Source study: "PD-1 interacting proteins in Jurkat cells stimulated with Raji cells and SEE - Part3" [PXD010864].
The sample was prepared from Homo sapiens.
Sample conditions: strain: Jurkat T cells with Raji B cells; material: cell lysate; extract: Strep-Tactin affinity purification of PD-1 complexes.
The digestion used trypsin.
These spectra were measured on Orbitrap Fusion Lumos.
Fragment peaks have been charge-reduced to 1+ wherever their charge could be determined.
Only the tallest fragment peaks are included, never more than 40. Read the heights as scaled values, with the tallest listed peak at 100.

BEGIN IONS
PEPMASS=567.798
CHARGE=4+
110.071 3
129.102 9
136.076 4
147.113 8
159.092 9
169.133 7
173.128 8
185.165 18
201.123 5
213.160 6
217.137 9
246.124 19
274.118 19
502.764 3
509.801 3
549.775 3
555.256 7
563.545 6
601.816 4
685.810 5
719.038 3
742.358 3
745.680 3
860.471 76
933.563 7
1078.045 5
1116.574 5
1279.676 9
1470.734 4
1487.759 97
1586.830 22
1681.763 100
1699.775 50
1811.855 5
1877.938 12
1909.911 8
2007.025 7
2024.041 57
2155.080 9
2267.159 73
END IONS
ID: LMKEDGTTLHDGFHDLVVLK (0.90)
Modified residues: none | Elemental formula: C101H162N26O31S | Theoretical neutral mass: 2267.1620 Da | Intensity explained: 20% | Cleavages seen: 5 of 19 | Source protein: Dedicator of cytokinesis protein 2 (DOCK2, Q92608) | Residues: 534-553 | Species: Homo sapiens | Measured neutral mass: 2267.163 Da | Residues whose order the peaks leave open: K3-L9, H10-V17, V18-L19
Assignments:
immonium H: 110.071
y_1-H2O: 129.102
y_1: 147.113
a_2: 217.137
p-NH3⁴⁺: 563.545
y_19³⁺: 719.038
y_19²⁺: 1078.045
y_11: 1279.676
y_17-H2O: 1877.938
b_17: 1909.911
y_18-NH3: 2007.025
y_18: 2024.041
y_19: 2155.080